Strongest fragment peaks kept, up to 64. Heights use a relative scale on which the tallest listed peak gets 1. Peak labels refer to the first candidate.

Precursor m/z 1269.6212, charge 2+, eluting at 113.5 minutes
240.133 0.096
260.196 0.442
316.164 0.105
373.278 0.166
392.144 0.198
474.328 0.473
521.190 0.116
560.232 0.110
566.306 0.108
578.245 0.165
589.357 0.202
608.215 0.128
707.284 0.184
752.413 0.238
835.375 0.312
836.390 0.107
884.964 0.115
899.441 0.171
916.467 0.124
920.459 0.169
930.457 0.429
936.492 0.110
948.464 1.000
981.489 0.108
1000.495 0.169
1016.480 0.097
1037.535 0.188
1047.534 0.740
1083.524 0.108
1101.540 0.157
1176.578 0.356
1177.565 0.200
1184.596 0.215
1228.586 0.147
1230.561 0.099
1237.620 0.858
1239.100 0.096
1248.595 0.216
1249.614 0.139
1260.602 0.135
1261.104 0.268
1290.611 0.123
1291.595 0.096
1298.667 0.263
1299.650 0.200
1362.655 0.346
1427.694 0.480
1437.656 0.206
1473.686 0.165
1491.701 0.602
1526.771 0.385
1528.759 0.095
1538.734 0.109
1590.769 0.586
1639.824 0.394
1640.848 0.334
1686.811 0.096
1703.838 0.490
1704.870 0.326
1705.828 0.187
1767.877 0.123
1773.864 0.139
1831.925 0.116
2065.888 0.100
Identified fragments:
260.196 → y2
373.278 → y3
474.328 → y4
589.357 → y5
752.413 → y6
899.441 → y7
1000.495 → y8
1101.540 → y9
1248.595 → y10
1362.655 → y11
1491.701 → y12
1590.769 → y13
1703.838 → y14
1831.925 → y15
916.467 → y15++
578.245 → b5
707.284 → b6
835.375 → b7
948.464 → b8
1047.534 → b9
1176.578 → b10
1290.611 → b11
1437.656 → b12
1538.734 → b13
936.492 → y8-CH4SO
1083.524 → y9-H2O
1427.694 → y12-CH4SO
1473.686 → y12-H2O
1526.771 → y13-CH4SO
1686.811 → y14-NH3
316.164 → b3-H2O
560.232 → b5-H2O
930.457 → b8-H2O
1237.620 → precursor-CH4SO++
1260.602 → precursor-H2O++
1261.104 → precursor-NH3++
392.144 → int. FED
Ranked matches:
1. VSFEDEKLVENFTTM(ox)YDTILK (confidence 0.99)
Mods: oxidation on M15; Molecular formula: C114H176N24O39S; Error: +1.2 ppm; Explained intensity: 72%; Backbone bonds with an ion: 15 of 20; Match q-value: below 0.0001; Organism: Bacillus atrophaeus

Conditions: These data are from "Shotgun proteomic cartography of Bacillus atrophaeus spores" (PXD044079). The sample comes from Bacillus atrophaeus ATCC 9372. The sample: strain: ATCC 9372; material: spores; extract: SDS-PAGE single band, trypsin digest. Digestion enzyme: trypsin. Acquisition instrument: Q Exactive HF.